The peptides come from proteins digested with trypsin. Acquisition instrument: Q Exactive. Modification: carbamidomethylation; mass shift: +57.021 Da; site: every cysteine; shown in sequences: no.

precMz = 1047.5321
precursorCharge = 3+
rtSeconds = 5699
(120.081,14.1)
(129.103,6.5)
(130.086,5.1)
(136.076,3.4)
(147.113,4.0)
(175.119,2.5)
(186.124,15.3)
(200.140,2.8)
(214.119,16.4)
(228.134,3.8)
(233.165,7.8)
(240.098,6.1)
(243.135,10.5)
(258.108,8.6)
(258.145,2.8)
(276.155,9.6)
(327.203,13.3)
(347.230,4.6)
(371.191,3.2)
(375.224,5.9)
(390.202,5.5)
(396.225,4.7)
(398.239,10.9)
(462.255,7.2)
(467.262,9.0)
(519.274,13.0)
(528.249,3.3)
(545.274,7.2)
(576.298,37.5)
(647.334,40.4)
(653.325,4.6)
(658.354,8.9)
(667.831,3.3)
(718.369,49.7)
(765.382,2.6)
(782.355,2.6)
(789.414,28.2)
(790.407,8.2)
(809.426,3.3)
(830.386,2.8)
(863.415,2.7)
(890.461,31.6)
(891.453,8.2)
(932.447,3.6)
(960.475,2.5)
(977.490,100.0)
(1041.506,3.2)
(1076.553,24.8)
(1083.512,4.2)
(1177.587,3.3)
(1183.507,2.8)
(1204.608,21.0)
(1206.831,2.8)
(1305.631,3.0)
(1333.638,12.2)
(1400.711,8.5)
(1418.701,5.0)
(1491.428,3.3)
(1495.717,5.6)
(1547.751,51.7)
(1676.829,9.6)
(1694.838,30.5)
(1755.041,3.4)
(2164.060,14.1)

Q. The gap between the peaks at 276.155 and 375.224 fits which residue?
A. Observed 99.069, residue mass 99.068, matched to valine (V).

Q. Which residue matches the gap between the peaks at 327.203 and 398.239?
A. Peak-to-peak difference 71.036; matches alanine (A), residue mass 71.037.

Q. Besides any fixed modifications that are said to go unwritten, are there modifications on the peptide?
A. Yes, oxidation on M5.

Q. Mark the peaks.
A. y(1) +K (147.113), y(2) +E (276.155), y(3) +V (375.224), y(4) +S (462.255), y(5) +G (519.274), y(6) +G (576.298), y(7) +A (647.334), y(8) +A (718.369), y(9) +A (789.414), y(10) +T (890.461), y(11) +S (977.490), y(12) +V (1076.553), y(14) +EQ (1333.638), b(2) +NV (214.119), b(3) +L (327.203), b(4) +A (398.239), b(5) +M[Oxidation] (545.274), b(6) +I (658.354), b(11) (1204.608), b(12) +T (1305.631), b(12)++ (653.325), b(13) +I (1418.701), b(14) +E (1547.751), b(15) +F (1694.838), b(19) (2164.060), y(1)-H2O (129.103), y(1)-NH3 (130.086), y(2)-H2O (258.145), y(11)-NH3 (960.475), b(5)-NH3 (528.249), b(13)-H2O (1400.711), b(14)-H2O++ (765.382), b(15)-H2O (1676.829), a(2) (186.124), prec-H2O+++ (1041.506), int. QV-CO (200.140), int. QV (228.134), int. EQ-H2O (240.098), int. IE (243.135), int. EQ (258.108), int. IEQ (371.191), int. IEF (390.202), F immonium (120.081)

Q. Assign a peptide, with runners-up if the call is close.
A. NVLAM[Oxidation]ISSDKETIEFIEQVSTAAAGGSVEK (firm)